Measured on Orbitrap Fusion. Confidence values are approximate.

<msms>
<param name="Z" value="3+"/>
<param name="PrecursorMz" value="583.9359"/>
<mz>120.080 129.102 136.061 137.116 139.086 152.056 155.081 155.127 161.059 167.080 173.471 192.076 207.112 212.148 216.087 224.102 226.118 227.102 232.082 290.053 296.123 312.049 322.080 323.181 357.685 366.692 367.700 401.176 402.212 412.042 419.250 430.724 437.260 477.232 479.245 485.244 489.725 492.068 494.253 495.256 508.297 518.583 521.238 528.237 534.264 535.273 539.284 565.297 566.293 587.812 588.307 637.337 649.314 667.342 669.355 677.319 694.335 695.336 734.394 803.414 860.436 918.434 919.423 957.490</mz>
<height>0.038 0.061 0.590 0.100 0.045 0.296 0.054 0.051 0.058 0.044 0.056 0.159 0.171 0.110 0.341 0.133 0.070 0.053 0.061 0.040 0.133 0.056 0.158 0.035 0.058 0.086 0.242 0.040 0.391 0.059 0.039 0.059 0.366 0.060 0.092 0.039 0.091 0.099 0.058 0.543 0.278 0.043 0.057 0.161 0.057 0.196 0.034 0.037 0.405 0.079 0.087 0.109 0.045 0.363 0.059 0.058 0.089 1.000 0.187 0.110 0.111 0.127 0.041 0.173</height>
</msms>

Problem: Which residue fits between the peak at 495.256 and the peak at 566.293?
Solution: The gap amounts to 71.037; the matching residue is alanine (A) at residue mass 71.037.

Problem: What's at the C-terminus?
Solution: It is lysine (K).

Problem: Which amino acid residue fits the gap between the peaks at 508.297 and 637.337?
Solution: For a gap of 129.040, the match is glutamate (E), with residue mass 129.043.

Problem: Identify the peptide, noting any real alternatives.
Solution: R[Label:13C(6)15N(4)]VNDAEPGS[Phospho]PEAPQGK[Label:13C(6)15N(2)], high

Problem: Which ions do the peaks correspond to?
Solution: 695.336 is b6; 495.256 is b4; 566.293 is b5; 402.212 is y8-98^2+; 437.260 is y4; 667.342 is a6; 508.297 is y5; 367.700 is y7^2+; 734.394 is y7; 957.490 is y10-98; 528.237 is y10^2+; 322.080 is int(PGS[Phospho]); 918.434 is b9-98; 860.436 is y9-98; 212.148 is y2; 803.414 is y8-98; 637.337 is y6; 137.116 is y1-18; 479.245 is y10-98^2+; 226.118 is int(PQ); 430.724 is y9-98^2+; 677.319 is b6-18; 155.081 is int(PG); 227.102 is int(EP); 155.127 is y1; 919.423 is b9-98 iso1; 419.250 is y4-18; 323.181 is y3-17